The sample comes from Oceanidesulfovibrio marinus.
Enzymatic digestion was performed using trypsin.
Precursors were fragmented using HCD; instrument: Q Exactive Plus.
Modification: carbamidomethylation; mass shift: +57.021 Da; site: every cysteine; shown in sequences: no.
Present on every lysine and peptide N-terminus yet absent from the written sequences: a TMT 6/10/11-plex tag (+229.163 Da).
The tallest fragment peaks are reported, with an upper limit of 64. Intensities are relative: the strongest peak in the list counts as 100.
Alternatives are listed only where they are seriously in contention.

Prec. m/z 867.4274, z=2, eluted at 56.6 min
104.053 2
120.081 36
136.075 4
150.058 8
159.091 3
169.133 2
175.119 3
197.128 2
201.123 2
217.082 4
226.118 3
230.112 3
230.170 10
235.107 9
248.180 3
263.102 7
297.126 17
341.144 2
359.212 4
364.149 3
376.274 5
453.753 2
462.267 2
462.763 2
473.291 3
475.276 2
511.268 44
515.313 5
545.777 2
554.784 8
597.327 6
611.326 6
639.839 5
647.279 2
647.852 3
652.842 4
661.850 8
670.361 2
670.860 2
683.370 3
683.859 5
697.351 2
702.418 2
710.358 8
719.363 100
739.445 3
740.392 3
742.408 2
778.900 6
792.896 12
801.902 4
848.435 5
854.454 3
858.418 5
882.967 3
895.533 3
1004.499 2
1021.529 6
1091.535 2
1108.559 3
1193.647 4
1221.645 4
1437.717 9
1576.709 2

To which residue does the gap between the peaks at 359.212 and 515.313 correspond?
Difference 156.101, in line with arginine (R) (residue mass 156.101).

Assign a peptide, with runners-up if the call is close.
ERPFFDSLTDFM
Est. probability: 99%

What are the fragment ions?
104.053	M immonium
120.081	F immonium
150.058	y1
201.123	int. SL
217.082	int. TD
230.170	cleaved tag
235.107	int. FD-CO
263.102	int. FD
297.126	y2
359.212	b1
364.149	int. TDF
511.268	b6(2+)
515.313	b2
545.777	b7-H2O(2+)
554.784	b7(2+)
611.326	b8(2+)
652.842	b9-H2O(2+)
661.850	b9(2+)
710.358	b10-H2O(2+)
719.363	b10(2+)
742.408	b4-NH3
792.896	b11(2+)
858.418	prec-H2O(2+)
1004.499	b6-NH3
1021.529	b6
1091.535	b7-NH3
1108.559	b7
1193.647	a8
1221.645	b8
1437.717	b10

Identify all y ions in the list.
y1 and y2.

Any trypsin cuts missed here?
No missed cleavages.